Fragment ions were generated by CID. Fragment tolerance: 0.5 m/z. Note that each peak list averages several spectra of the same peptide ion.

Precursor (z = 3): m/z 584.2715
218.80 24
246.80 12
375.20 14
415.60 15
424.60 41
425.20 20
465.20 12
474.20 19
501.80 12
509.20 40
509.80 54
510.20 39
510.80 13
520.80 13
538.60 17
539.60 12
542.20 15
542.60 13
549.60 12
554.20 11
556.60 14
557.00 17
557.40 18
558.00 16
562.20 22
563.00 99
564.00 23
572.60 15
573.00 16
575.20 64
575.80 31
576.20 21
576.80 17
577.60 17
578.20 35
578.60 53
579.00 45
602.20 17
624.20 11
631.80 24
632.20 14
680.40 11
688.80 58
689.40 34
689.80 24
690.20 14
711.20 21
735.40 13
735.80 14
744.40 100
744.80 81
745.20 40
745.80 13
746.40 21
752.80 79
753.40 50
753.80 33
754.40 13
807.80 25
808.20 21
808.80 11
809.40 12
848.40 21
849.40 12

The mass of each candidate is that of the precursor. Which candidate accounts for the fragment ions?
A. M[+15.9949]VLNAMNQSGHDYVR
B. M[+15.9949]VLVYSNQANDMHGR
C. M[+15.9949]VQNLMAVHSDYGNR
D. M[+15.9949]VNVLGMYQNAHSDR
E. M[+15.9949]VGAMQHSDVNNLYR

C (M[+15.9949]VQNLMAVHSDYGNR).

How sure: very strong, 99%
Fragment annotation: 509.20 is y4 | 624.20 is y5 | 711.20 is y6 | 848.40 is y7 | 424.60 is y7^2 | 474.20 is y8^2 | 509.80 is y9^2 | 575.20 is y10^2 | 631.80 is y11^2 | 688.80 is y12^2 | 752.80 is y13^2 | 375.20 is b3 | 602.20 is b5 | 520.80 is b9^2 | 578.60 is prec-H2O^3 | 849.40 is y7 M+1